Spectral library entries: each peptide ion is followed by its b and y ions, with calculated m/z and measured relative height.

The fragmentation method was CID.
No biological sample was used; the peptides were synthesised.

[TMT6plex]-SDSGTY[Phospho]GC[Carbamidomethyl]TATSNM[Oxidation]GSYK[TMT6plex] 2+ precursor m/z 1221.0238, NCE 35
376.276 | 10 = y1; 432.229 | 37 = b2; 519.261 | 11 = b3;
539.339 | 6 = y2; 576.283 | 3 = b4; 626.371 | 3 = y3;
677.330 | 3 = b5; 683.393 | 19 = y4; 732.837 | 3 = y11(2+);
830.428 | 7 = y5; 920.360 | 6 = b6; 933.386 | 4 = y14(2+);
944.471 | 10 = y6; 977.381 | 3 = b7; 1031.503 | 10 = y7;
1062.926 | 8 = y17(2+); 1132.551 | 24 = y8; 1137.412 | 10 = b8;
1203.588 | 100 = y9; 1238.460 | 3 = b9; 1304.635 | 8 = y10;
1309.497 | 10 = b10; 1410.545 | 5 = b11; 1464.666 | 4 = y11;
1497.577 | 3 = b12; 1521.688 | 10 = y12; 1611.620 | 5 = b13;
1758.655 | 2 = b14; 1764.717 | 3 = y13; 1865.765 | 2 = y14;
1922.786 | 4 = y15

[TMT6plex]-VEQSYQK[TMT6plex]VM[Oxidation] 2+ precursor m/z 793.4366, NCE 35
329.239 | 9 = b1; 458.281 | 16 = b2; 500.770 | 2 = y6(2+);
586.340 | 9 = b3; 622.380 | 10 = y3; 629.321 | 2 = y8(2+);
661.379 | 59 = b7(2+); 673.372 | 22 = b4; 710.914 | 100 = b8(2+);
750.438 | 12 = y4; 836.435 | 7 = b5; 913.501 | 3 = y5;
964.494 | 7 = b6; 1000.534 | 7 = y6; 1128.592 | 7 = y7;
1257.635 | 5 = y8

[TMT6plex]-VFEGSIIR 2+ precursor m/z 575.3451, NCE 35
175.119 | 27 = y1; 273.174 | 1 = y5(2+); 288.203 | 4 = y2;
329.239 | 48 = b1; 401.287 | 4 = y3; 476.307 | 20 = b2;
488.319 | 8 = y4; 545.341 | 100 = y5; 605.350 | 86 = b3;
662.371 | 8 = b4; 674.383 | 16 = y6; 749.403 | 46 = b5;
821.452 | 98 = y7; 862.487 | 90 = b6; 975.571 | 73 = b7

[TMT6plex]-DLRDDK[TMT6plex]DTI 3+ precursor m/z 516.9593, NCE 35
307.695 | 2 = b3(2+); 345.197 | 49 = b1; 365.208 | 7 = b4(2+);
422.722 | 10 = b5(2+); 458.281 | 7 = b2; 546.298 | 5 = y7(2+);
602.840 | 100 = y8(2+); 705.434 | 7 = y4; 820.461 | 3 = y5

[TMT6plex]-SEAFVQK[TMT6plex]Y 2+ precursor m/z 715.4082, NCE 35
317.202 | 6 = b1; 446.245 | 26 = b2; 492.789 | 2 = y6(2+);
517.282 | 15 = b3; 539.339 | 19 = y2; 624.871 | 100 = b7(2+);
664.350 | 25 = b4; 667.398 | 23 = y3; 763.419 | 21 = b5;
766.466 | 17 = y4; 891.477 | 26 = b6; 913.534 | 17 = y5;
984.572 | 20 = y6; 1113.614 | 7 = y7

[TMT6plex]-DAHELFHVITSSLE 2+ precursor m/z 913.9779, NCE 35
345.197 | 22 = b1; 416.234 | 7 = b2; 536.256 | 8 = y5;
540.277 | 100 = b7(2+); 553.293 | 6 = b3; 589.811 | 76 = b8(2+);
646.353 | 88 = b9(2+); 649.340 | 10 = y6; 682.336 | 40 = b4;
696.877 | 35 = b10(2+); 740.393 | 28 = b11(2+); 741.883 | 6 = y13(2+);
748.409 | 10 = y7; 783.909 | 6 = b12(2+); 795.420 | 31 = b5;
885.468 | 36 = y8; 942.488 | 62 = b6; 1032.536 | 7 = y9;
1079.547 | 42 = b7; 1145.620 | 6 = y10; 1178.616 | 41 = b8;
1291.700 | 40 = b9; 1392.747 | 5 = b10; 1482.759 | 9 = y13;
1679.895 | 3 = b13

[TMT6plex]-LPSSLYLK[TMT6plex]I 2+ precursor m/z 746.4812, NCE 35
343.254 | 36 = b1; 489.360 | 9 = y2; 527.339 | 2 = b3;
575.358 | 3 = y8(2+); 602.444 | 8 = y3; 614.371 | 3 = b4;
680.934 | 39 = b8(2+); 727.455 | 5 = b5; 765.507 | 10 = y4;
878.591 | 4 = y5; 890.518 | 5 = b6; 965.623 | 4 = y6;
1003.603 | 5 = b7; 1052.655 | 3 = y7; 1149.708 | 100 = y8